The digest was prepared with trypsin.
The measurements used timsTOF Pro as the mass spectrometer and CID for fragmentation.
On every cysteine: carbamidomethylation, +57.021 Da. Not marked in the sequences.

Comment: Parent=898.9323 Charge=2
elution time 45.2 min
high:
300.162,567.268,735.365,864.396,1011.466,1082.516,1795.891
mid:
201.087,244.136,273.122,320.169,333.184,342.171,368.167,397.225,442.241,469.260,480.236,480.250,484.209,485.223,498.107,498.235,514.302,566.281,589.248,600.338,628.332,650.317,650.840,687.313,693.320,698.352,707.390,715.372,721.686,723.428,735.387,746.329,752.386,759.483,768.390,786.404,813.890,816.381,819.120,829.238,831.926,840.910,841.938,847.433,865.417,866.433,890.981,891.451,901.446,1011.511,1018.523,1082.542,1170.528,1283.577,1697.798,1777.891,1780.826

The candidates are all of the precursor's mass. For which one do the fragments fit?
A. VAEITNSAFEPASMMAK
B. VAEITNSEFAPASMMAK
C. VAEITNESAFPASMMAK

Choice A (VAEITNSAFEPASMMAK). The number of matched b and y ions is 12 for A, 9 for B and 7 for C.

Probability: 99%
Peak assignments: 480.236: y4, 567.268: y5, 735.365: y7, 864.396: y8, 1011.466: y9, 1082.516: y10, 1283.577: y12, 813.890: y15^2+, 1697.798: y16, 300.162: b3, 628.332: b6, 715.372: b7, 786.404: b8, 698.352: b7-NH3, 768.390: b8-H2O, 600.338: a6, 273.122: internal NSA, 589.248: internal PASMMA